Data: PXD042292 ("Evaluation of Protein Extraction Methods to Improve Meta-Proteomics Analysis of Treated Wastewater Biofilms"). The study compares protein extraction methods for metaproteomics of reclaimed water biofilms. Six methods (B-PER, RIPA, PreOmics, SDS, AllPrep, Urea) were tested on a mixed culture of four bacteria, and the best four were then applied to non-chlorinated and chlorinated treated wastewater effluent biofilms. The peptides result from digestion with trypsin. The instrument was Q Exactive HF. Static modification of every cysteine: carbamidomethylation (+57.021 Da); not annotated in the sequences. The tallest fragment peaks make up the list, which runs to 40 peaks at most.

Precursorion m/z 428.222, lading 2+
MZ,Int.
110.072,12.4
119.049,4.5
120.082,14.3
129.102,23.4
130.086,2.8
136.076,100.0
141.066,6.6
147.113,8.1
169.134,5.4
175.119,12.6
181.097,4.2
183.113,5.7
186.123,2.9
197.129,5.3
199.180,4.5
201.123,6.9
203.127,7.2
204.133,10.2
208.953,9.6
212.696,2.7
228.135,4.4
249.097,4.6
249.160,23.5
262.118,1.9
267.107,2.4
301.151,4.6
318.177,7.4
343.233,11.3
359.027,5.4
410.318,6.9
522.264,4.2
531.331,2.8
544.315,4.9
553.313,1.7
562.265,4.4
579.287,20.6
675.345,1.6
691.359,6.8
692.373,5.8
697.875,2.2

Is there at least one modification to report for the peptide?
No, none.

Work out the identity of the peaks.
mz,ion
120.08,Imm-F
129.10,y1-H2O+
130.09,y1-NH3+
136.08,Imm-Y
147.11,y1+
186.12,y2-H2O+
204.13,y2+
228.14,internal-LGG
249.16,a2+
262.12,internal-FN
301.15,y3-NH3+
318.18,y3+
522.26,y5+
562.27,y6-NH3+
579.29,y6+
675.35,y7-NH3+
692.37,y7+

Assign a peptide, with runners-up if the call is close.
YLGGFNGK 0.99

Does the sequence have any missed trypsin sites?
No.

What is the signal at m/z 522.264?
m/z 522.264 corresponds to y5+, i.e. the last 5 residues (GFNGK), charge 1+.

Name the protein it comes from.
Enolase (eno, O69174, Staphylococcus aureus), residues 135 to 142 (not unique: other genes encoding it, 1).